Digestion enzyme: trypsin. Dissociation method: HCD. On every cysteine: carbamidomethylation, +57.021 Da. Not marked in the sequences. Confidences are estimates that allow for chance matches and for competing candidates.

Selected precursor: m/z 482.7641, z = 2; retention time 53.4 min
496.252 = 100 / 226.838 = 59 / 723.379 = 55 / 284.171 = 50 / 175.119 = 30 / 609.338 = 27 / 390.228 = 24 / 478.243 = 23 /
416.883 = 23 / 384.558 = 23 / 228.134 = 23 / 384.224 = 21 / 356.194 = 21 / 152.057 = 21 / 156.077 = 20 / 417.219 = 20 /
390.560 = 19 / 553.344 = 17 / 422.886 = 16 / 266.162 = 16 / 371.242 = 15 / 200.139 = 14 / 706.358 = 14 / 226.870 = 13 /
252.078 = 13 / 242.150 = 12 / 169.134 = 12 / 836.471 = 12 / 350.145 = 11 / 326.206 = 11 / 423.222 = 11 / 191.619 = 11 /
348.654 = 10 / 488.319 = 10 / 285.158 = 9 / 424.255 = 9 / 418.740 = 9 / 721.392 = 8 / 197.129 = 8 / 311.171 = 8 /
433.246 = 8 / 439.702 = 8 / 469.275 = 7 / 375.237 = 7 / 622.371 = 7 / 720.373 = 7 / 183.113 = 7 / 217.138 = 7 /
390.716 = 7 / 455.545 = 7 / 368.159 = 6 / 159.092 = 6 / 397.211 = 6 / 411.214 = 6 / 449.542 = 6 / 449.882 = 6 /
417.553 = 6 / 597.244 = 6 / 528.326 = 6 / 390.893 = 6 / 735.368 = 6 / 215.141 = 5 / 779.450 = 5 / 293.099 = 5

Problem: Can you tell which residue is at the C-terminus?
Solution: K = lysine.

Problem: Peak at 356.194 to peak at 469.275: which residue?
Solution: The distance between the peaks is 113.081, which fits the residue mass of leucine or isoleucine (L/I), 113.084.

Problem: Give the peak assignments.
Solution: 284.171 (y2 +HK); 496.252 (y4 +PD); 609.338 (y5 +I); 723.379 (y6 +N); 836.471 (y7 +I); 418.740 (y7(2+)); 242.150 (b3 +AGI); 356.194 (b4 +N); 469.275 (b5 +I); 266.162 (y2-H2O); 478.243 (y4-H2O); 706.358 (y6-NH3); 285.158 (int(GIN)); 350.145 (int(PDH))

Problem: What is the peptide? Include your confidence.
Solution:
- AGINIPDHK (prob. 99%)

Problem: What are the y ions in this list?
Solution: y2, y4, y5, y6 and y7.

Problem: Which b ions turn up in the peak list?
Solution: b3, b4 and b5.

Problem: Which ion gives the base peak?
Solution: The peak at m/z 496.252 is y4: the last 4 residues (PDHK), charge 1+.